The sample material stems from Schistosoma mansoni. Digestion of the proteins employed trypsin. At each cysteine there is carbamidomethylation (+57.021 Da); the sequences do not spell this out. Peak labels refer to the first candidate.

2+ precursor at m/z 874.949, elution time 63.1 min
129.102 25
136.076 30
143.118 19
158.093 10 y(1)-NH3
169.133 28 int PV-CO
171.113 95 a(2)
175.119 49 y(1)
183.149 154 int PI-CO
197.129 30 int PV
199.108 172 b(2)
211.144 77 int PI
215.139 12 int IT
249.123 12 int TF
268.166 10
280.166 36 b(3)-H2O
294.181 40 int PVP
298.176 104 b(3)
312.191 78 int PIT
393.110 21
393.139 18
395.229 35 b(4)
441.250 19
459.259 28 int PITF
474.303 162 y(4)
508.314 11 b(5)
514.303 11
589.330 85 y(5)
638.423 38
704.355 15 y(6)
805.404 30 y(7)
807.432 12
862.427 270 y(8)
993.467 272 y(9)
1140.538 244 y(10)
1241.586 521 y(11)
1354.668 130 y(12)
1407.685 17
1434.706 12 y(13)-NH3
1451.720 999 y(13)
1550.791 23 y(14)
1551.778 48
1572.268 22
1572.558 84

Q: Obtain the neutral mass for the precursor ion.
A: The expression (m/z − 1.00728) × 2 evaluates to 1747.883 Da.

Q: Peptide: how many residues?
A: 16 residues.

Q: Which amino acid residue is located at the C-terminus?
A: Arginine [R].

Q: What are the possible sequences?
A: TPVPITFMGTDDSIVR
Estimated confidence: almost certain, 99%